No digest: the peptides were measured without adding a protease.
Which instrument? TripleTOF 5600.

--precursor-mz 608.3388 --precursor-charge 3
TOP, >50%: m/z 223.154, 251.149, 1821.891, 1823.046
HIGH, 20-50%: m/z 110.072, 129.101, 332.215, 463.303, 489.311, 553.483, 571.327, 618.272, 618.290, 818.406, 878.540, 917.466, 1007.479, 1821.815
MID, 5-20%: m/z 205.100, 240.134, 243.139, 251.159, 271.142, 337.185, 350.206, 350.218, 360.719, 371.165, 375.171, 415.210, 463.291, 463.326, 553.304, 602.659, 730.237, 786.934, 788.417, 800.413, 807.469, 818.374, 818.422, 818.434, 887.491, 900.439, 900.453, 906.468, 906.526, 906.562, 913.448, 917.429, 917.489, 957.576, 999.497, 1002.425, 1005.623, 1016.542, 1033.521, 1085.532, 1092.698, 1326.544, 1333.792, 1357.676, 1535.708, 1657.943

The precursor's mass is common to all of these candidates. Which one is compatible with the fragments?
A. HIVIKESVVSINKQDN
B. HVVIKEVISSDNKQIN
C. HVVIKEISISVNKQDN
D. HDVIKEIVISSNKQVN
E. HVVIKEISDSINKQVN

A. b and y ions with a match: 12 for A, 2 for B, 3 for C, 0 for D and 2 for E.

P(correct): 0.99
Marked peaks: H immonium 110.072; a2 223.154; b2 251.149; b3 350.218; b6++ 360.719; b4 463.303; p-NH3+++ 602.659; y5 618.290; y14++ 786.934; b7 807.469; y7 818.406; a8 878.540; y8-NH3 900.439; b8 906.526; y8 917.466; y9-NH3 999.497; b9 1005.623; y9 1016.542